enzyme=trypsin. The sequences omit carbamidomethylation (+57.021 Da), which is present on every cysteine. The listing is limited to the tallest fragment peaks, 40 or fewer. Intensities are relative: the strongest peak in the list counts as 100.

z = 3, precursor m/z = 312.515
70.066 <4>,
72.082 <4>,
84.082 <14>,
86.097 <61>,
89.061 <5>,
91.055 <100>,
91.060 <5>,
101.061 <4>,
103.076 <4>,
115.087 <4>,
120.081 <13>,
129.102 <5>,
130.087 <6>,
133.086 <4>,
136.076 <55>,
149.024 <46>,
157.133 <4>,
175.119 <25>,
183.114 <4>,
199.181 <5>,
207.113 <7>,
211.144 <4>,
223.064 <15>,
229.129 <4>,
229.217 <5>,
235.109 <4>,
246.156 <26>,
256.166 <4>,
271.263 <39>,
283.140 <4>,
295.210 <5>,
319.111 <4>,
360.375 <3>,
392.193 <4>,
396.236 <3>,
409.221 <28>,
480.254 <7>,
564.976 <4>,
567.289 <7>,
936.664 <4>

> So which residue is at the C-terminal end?
Arginine, symbol R.

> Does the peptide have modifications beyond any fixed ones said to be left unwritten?
None to report.

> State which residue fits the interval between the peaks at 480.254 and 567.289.
The interval measures 87.035 and matches serine (S), residue mass 87.032.

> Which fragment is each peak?
175.12 y1 +R | 246.16 y2 +A | 409.22 y3 +Y | 480.25 y4 +A | 567.29 y5 +S | 256.17 b3 +AAL | 229.13 y2-NH3 | 392.19 y3-NH3 | 115.09 a2 | 207.11 int(AY-CO) | 235.11 int(AY) | 86.10 immonium L/I | 136.08 immonium Y

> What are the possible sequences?
AALISAYAR (prob. 0.99)

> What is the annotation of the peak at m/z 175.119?
That's y1 at m/z 175.119, in other words the last residue (R), charge 1+.

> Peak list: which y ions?
y1, y2, y3, y4 and y5.